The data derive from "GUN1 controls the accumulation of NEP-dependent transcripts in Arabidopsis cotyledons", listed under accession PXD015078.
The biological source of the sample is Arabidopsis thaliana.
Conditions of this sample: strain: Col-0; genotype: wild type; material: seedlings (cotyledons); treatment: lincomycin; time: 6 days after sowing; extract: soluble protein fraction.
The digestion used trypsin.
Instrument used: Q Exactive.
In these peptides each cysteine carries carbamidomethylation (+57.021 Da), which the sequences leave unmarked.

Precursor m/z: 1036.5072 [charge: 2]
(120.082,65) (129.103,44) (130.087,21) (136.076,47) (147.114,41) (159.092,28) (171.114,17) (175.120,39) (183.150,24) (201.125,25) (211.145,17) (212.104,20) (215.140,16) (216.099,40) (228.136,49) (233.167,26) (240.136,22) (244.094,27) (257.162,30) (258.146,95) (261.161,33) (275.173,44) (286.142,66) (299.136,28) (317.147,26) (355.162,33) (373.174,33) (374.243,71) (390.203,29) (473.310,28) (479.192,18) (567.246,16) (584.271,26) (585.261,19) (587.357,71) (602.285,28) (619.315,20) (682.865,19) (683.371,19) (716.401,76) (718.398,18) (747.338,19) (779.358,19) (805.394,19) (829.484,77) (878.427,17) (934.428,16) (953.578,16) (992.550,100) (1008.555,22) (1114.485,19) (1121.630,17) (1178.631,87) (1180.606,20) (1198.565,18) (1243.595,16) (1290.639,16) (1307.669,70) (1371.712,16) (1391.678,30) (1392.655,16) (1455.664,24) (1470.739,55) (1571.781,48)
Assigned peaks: 147.11 y(1), 275.17 y(2), 374.24 y(3), 473.31 y(4), 587.36 y(5), 716.40 y(6), 829.48 y(7), 992.55 y(8), 1178.63 y(9), 1307.67 y(10), 1470.74 y(11), 1571.78 y(12), 286.14 b(3), 373.17 b(4), 602.29 b(6), 129.10 y(1)-18, 130.09 y(1)-17, 257.16 y(2)-18, 1290.64 y(10)-17, 355.16 b(4)-18, 584.27 b(6)-18, 585.26 b(6)-17, 747.34 b(7)-18, 258.15 a(3), 171.11 int(GL), 201.13 int(LS), 216.10 int(SQ), 228.14 int(VQ), 244.09 int(EN), 299.14 int(SQT-18), 317.15 int(SQT), 136.08 imm Y, 159.09 imm W
Peptide call: DGLSQTYEWYLENVVQK - secure, 99%
PTMs: none | Elemental formula: C94H138N22O31 | Theoretical neutral mass: 2070.9898 Da | Precursor mass error: +4.8 ppm | Intensity explained: 68% | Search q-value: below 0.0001 | Neutral mass: 2071.000 Da | Residues whose order the peaks leave open: D1-L3